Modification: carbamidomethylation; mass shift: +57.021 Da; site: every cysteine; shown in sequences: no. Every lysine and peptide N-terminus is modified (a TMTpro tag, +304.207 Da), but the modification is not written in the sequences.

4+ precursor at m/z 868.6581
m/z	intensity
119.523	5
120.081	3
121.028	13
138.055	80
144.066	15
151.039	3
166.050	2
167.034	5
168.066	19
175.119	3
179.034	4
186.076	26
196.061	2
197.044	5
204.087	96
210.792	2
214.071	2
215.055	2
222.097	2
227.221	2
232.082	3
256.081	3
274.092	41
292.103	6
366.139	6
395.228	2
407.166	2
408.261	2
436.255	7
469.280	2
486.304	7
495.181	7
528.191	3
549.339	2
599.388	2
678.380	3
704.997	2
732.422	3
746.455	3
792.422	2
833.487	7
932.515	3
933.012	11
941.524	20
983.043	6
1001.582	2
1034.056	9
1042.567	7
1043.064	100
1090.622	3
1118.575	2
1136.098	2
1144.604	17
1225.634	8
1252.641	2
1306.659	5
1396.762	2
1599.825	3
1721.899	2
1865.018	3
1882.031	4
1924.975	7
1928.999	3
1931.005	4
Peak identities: y1 +R at 175.12; y4 +PTL at 486.30; y5 +L at 599.39; y6 +F at 746.46; y7 +S at 833.49; y10 +GSL at 1090.62; b1 +M at 436.26; b2 +I at 549.34; b3 +E at 678.38; b4 +N at 792.42; y4-NH3 at 469.28; b8-H2O at 1118.58; a1 at 408.26; oxonium HexNAc fragment at 138.06; oxonium HexNAc fragment at 144.07; oxonium HexNAc-2H2O at 168.07; oxonium HexNAc-H2O at 186.08; oxonium HexNAc at 204.09; oxonium NeuAc-H2O at 274.09; oxonium NeuAc at 292.10; oxonium HexHexNAc at 366.14; oxonium Hex2HexNAc at 528.19; Y0^2 at 941.52; Y1^2 at 1043.06; Y2^2 at 1144.60; Y3^2 at 1225.63; Y4^2 at 1306.66; Y0 at 1882.03; imm. F at 120.08
Putative IDs:
#1 MIEN(HexNAc4Hex3NeuAc1)GSLSFLPTLR: highly likely
Formula: C139[13C]7H240N24[15N]2O67S; Monoisotopic mass: 3470.6068 Da; Matched intensity: 78%; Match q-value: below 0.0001; Precursor neutral mass: 3470.603 Da

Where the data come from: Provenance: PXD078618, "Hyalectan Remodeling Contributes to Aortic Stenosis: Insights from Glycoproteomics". Origin (species): Homo sapiens. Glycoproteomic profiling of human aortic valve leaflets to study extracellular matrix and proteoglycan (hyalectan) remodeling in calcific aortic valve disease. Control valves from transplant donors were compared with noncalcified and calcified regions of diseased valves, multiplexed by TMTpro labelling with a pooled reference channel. enzyme=trypsin. How were the spectra acquired? On Orbitrap Ascend, using HCD.